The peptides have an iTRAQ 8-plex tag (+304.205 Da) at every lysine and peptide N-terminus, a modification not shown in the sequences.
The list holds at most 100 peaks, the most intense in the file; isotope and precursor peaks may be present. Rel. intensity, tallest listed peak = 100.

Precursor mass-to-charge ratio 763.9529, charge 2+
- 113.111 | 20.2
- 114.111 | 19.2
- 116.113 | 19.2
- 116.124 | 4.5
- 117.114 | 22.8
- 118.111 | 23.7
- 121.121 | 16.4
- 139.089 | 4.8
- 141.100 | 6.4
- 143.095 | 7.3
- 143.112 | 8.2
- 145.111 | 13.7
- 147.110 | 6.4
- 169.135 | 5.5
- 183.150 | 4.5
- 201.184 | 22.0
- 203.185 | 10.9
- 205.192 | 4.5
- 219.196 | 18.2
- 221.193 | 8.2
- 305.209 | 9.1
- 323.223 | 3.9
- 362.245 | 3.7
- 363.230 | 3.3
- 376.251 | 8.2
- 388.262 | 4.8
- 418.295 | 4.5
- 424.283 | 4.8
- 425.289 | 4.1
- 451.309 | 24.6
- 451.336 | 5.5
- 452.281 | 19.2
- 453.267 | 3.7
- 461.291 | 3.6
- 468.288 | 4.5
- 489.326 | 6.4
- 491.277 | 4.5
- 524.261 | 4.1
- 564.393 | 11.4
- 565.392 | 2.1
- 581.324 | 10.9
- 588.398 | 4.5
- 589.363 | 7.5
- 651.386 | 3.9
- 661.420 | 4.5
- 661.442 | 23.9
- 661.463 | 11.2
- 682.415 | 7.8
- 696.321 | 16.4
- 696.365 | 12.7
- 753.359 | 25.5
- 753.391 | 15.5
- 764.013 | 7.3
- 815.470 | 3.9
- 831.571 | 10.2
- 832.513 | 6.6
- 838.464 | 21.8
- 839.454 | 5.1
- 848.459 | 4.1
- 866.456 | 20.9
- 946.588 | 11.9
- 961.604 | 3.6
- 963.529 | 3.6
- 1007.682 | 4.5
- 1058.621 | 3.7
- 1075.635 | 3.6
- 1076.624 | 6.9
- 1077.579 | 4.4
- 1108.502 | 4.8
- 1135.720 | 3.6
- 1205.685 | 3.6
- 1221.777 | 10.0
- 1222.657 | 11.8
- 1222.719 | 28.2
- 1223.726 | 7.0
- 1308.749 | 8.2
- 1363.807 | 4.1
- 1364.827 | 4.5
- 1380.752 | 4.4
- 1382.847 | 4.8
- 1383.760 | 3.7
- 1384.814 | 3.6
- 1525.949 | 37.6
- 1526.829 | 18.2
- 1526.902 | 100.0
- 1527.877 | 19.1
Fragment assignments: [(113.111, "reporter ion"), (114.111, "reporter ion"), (116.113, "reporter ion"), (117.114, "reporter ion"), (118.111, "reporter ion"), (121.121, "reporter ion"), (305.209, "tag ion"), (424.283, "a1"), (451.309, "y1"), (452.281, "b1"), (564.393, "y2"), (565.392, "y2 isotope"), (581.324, "b2"), (661.463, "y3"), (696.365, "b3"), (753.359, "b4"), (831.571, "y5"), (838.464, "a5"), (839.454, "a5 isotope"), (848.459, "b5-H2O"), (866.456, "b5"), (946.588, "y6"), (963.529, "b6"), (1058.621, "b7-H2O"), (1075.635, "y7"), (1076.624, "b7"), (1526.902, "precursor")]
What it could be: {"FEDGIPLK": "confident, 99%"}
Calculated monoisotopic mass: 1525.8966 Da
Intensity explained: 48%
Cleavages seen: 7 of 7
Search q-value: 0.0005
Protein match: Hydrothetical protein (TEU_07925, A0A097QUW5)
Residues: 115-122
Organism: Thermococcus eurythermalis
Measured neutral mass: 1525.891 Da
Stretches of unproven order: none

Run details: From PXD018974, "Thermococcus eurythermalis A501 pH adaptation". The sample was sourced from Thermococcus eurythermalis. The sample: strain: A501; material: cells; medium: Thermococcales rich medium; time: mid-exponential phase; mixed conditions: pH 4, pH 7 (control), pH 9; genome: CP008887-CP008888. Proteolysis was carried out with trypsin. Mass spectrometer used: TripleTOF 5600.